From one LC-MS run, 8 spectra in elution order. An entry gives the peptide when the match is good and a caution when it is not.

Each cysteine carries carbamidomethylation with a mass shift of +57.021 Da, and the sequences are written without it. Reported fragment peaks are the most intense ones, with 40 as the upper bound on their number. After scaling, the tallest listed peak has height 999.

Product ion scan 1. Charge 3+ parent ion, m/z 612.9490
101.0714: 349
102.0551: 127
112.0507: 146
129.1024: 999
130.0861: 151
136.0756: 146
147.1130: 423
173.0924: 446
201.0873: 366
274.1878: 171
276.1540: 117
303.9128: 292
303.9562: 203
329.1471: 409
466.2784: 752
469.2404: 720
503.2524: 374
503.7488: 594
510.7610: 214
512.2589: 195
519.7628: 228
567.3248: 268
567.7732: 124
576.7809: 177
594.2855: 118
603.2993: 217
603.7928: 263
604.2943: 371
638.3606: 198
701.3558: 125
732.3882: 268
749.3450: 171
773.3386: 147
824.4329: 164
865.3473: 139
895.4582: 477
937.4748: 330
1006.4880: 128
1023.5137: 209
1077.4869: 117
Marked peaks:
701.36  y6
773.34  y14++
102.06  imm(E)
136.08  imm(Y)
Proposed peptides:
  YKEDADSPTEDGEKPR (0.60)

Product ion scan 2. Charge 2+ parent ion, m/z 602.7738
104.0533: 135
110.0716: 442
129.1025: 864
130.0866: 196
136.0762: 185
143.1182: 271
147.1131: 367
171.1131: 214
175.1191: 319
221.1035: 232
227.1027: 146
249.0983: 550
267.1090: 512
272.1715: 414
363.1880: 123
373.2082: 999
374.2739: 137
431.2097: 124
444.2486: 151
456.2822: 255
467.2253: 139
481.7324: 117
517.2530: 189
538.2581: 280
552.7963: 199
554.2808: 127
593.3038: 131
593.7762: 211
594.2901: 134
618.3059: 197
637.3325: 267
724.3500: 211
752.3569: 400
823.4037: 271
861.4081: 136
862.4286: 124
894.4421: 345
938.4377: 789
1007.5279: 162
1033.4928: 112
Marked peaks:
175.12  y1
467.23  y3
637.33  y5
752.36  y6
938.44  y7
267.11  b2
249.10  b2-H2O
110.07  imm(H)
136.08  imm(Y)
Proposed peptides:
  EHWDAVYER (0.99)

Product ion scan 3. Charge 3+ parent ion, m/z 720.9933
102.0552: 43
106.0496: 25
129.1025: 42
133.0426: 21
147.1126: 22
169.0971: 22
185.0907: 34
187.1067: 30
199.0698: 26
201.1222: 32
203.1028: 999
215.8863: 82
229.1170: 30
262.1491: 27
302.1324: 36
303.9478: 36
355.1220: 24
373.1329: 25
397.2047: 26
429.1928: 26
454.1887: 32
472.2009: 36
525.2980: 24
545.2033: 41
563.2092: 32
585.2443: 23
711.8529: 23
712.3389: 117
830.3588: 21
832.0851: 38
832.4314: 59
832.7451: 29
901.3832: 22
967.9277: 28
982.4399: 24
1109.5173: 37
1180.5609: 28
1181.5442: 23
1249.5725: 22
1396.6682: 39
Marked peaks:
106.05  y1
203.10  y2
187.11  b2
302.13  b3
563.21  b5
830.36  b8
185.09  y2-H2O
472.20  y5-H2O
169.10  b2-H2O
545.20  b5-H2O
201.12  internal-VE-CO
229.12  internal-VE
373.13  internal-DADA
397.20  internal-PAVE
525.30  internal-PAVEK
585.24  internal-PVSDAD
102.06  imm(E)
133.04  imm(C(cam))
Proposed peptides:
  VSDCTPAVEKPVSDADASEPS (0.90)

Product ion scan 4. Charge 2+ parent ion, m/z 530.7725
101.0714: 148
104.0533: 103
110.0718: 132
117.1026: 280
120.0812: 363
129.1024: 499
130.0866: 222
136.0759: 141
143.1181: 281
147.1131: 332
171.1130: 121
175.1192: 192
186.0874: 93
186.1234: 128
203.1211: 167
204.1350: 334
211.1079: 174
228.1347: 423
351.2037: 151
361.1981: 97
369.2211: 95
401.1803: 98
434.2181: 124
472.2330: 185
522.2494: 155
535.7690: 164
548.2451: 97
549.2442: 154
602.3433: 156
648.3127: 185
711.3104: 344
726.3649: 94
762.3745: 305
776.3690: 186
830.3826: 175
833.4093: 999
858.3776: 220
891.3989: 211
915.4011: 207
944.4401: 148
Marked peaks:
175.12  y1
361.20  y2
602.34  y5
762.37  y6
833.41  y7
228.13  b2
944.44  y8-NH3
211.11  b2-NH3
101.07  imm(Q)
Proposed peptides:
  VQACAAVWR (0.99)
Probably mixed in: ERDFYFGK, charge 2, m/z 531.26; its peaks: y1 147.11, y2 204.14, y3 351.20, b3 401.18, b4 548.25, b5 711.31, b6 858.38, b7 915.40

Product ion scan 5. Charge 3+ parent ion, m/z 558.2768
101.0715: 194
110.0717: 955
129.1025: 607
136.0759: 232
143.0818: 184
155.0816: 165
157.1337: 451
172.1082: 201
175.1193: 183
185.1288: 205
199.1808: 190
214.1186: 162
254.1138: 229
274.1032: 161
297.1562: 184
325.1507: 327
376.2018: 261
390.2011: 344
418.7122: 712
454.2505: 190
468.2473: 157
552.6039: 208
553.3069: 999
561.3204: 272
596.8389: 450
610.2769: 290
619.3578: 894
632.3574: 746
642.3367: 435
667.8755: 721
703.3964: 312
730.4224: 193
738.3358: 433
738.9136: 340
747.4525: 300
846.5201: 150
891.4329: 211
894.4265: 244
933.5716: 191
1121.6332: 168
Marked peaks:
175.12  y1
610.28  y5
738.34  y6
894.43  y8
642.34  b5
390.20  b6++
418.71  b7++
468.25  b8++
552.60  p-NH3+++
101.07  imm(Q)
110.07  imm(H)
Proposed peptides:
  RLWADHGVQACFGR (0.90)

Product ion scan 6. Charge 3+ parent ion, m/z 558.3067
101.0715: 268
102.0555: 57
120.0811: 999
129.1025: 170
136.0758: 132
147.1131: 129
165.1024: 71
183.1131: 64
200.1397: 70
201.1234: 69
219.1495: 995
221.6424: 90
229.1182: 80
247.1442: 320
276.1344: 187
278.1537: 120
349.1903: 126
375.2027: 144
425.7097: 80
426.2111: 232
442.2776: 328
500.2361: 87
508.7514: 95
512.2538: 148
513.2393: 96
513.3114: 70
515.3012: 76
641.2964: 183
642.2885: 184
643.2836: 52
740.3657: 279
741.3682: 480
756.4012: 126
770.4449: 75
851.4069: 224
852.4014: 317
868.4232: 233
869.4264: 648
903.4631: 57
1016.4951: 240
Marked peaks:
442.28  y4
221.64  y4++
513.31  y5
756.40  y7
903.46  y8
200.14  b2
770.44  b7
183.11  b2-NH3
375.20  internal-QVF
101.07  imm(Q)
102.06  imm(E)
120.08  imm(F)
Proposed peptides:
  AKLTEQVFNEAPGIR (0.90)

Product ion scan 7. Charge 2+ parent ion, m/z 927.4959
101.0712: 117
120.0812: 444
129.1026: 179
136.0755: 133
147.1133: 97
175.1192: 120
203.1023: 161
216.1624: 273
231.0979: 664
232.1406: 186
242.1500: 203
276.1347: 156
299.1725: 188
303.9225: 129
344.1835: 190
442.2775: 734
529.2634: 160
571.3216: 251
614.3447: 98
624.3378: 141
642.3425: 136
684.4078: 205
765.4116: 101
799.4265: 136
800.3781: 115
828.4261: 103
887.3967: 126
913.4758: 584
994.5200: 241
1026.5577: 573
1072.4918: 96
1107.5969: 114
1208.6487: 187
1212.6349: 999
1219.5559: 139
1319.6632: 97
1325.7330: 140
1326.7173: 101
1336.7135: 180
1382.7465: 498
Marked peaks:
175.12  y1
232.14  y2
442.28  y4
571.32  y5
684.41  y6
799.43  y7
913.48  y8
1026.56  y9
1212.63  y10
1325.73  y11
1382.75  y12
231.10  b2
344.18  b3
529.26  b5
642.34  b6
828.43  b7
624.34  b6-H2O
203.10  a2
242.15  internal-LQ
299.17  internal-LQG
101.07  imm(Q)
Proposed peptides:
  TELQGLWINDIEPIGR (0.99)
Probably mixed in: DGM(+15.99)SLQTLTQGLETFAK, charge 2, m/z 928.46; its peaks: y1 147.11, y7 765.41, y9 994.52, y11 1208.65, y12 1336.71

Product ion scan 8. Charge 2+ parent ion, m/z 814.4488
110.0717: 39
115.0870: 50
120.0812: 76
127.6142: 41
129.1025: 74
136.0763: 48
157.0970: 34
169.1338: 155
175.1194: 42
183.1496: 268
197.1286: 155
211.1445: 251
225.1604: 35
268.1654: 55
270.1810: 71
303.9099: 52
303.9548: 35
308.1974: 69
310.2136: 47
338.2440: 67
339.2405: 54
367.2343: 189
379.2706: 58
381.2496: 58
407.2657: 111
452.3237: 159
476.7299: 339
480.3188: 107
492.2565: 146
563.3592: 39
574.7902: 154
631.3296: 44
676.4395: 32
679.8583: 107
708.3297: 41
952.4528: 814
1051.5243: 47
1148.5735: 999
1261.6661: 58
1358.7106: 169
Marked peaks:
175.12  y1
492.26  y4
708.33  y6
952.45  y8
476.73  y8++
1051.52  y9
1148.57  y10
574.79  y10++
1261.67  y11
631.33  y11++
1358.71  y12
679.86  y12++
157.10  b2
270.18  b3
367.23  b4
480.32  b5
676.44  b7
129.10  a2
339.24  a4
452.32  a5
169.13  internal-PV-CO
183.15  internal-LP-CO
197.13  internal-PV
211.14  internal-LP
268.17  internal-GLP
308.20  internal-PLP
310.21  internal-LPV
381.25  internal-GLPL
407.27  internal-PLPV
120.08  imm(F)
136.08  imm(Y)
Proposed peptides:
  VGLPLPVPFSEPGYR (0.99)

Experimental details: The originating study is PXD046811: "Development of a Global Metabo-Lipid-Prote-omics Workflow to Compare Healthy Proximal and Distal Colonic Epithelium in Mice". Organism of origin: Mus musculus. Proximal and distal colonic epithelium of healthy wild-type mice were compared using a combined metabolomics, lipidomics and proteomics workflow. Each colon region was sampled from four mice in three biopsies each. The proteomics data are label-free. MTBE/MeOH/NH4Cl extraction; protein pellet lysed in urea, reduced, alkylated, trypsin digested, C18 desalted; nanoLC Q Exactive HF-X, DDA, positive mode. Conditions of this sample: genotype: wild type; health: healthy. The proteins underwent trypsin digestion. Fragmentation by HCD; spectra measured on Q Exactive HF-X.